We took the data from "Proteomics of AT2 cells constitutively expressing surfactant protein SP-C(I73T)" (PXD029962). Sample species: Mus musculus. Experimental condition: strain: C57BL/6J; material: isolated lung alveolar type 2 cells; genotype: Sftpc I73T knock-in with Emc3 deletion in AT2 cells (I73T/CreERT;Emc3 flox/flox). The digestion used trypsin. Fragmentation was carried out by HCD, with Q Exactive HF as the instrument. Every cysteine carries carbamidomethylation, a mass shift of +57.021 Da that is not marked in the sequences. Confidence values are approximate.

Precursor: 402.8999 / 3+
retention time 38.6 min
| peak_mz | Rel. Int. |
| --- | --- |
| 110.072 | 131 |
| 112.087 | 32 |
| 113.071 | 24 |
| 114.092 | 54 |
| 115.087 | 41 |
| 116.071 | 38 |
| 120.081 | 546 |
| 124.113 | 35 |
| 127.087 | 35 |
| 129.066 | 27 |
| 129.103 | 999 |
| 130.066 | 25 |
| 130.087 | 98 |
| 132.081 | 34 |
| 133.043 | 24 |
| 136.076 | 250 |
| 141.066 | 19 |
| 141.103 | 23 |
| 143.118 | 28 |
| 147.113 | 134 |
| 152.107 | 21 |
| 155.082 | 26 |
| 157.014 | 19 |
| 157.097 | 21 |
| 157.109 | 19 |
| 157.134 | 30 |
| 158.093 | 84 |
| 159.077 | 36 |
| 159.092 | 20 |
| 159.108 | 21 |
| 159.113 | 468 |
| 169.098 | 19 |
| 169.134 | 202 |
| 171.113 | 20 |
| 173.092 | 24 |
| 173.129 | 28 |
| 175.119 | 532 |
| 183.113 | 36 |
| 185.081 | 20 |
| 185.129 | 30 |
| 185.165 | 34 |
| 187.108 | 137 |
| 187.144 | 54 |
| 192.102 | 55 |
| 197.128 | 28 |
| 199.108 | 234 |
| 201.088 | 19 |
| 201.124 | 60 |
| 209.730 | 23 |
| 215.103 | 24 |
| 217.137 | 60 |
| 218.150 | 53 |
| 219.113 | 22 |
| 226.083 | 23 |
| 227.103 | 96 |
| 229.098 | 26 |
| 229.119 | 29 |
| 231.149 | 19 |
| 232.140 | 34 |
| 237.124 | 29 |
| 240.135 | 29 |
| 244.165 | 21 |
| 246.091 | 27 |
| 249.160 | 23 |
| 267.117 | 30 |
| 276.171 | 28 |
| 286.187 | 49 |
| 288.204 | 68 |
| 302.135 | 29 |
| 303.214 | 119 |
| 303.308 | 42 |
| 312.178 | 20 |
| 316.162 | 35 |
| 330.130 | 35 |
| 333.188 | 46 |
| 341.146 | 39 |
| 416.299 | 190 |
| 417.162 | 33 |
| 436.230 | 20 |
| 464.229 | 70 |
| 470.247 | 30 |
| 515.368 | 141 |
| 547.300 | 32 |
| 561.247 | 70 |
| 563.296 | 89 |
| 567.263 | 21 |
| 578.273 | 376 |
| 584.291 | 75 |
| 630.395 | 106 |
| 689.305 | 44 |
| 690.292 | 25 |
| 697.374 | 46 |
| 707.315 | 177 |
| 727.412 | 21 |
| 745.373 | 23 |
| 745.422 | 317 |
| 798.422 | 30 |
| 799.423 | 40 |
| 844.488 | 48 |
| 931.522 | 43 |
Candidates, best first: {"FKSVDDVIKR": 0.99}
Chemical formula: C54H91N15O16; Calculated mass: 1205.6768 Da; Error: +0.9 ppm; From protein: Aldehyde dehydrogenase 1A1 (Aldh1a1, P24549); Residues whose order the peaks leave open: F1-K2
Fragment ions: 175.119 [y1], 303.214 [y2], 416.299 [y3], 515.368 [y4], 630.395 [y5], 745.422 [y6], 844.488 [y7], 931.522 [y8], 276.171 [b2], 157.109 [y1-H2O], 158.093 [y1-NH3], 286.187 [y2-NH3], 727.412 [y6-H2O], 302.135 [internal SVD], 330.130 [internal VDD], 417.162 [internal SVDD], 112.087 [imm(R-NH3)], 120.081 [imm(F)]